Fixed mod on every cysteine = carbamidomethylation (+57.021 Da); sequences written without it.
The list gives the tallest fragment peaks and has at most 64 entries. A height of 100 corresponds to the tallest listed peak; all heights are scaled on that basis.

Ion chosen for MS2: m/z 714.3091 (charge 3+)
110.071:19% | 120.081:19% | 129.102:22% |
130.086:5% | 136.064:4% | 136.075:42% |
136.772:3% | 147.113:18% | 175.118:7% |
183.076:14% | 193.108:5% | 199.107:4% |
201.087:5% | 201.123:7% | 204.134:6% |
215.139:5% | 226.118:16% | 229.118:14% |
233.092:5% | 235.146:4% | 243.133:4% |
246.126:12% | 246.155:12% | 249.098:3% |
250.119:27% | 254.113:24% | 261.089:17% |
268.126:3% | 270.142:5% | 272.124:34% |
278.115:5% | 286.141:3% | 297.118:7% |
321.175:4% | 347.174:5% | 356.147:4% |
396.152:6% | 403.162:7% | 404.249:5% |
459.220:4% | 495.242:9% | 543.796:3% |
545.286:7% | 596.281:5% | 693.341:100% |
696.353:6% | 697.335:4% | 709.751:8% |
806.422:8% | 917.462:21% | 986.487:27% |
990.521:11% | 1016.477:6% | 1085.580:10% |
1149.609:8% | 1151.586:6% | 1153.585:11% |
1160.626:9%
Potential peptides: {"[Acetyl]-ASAMEIDDEESDLPTSSSSK": "90%"}
Mods: acetylation on the N-terminus | Molecular formula: C85H137N21O41S | Error: +2.5 ppm | Cleavages seen: 9 of 19 | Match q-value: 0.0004 | Organism: Apis mellifera | Observed mass: 2139.905 Da
Peak labels: y1 (147.113); y3 (321.175); y5 (495.242); y6 (596.281); y7 (693.341); y7^2 (347.174); y8 (806.422); b2 (201.087); b3 (272.124); b4 (403.162); y1-H2O (129.102); y1-NH3 (130.086); b2-H2O (183.076); b3-H2O (254.113); internal PTS-H2O (268.126); internal PTS (286.141)

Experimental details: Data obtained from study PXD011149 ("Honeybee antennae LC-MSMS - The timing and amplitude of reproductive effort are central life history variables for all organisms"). Species sampled: Apis mellifera. Peptides were generated by digestion with trypsin. Acquisition instrument: Q Exactive.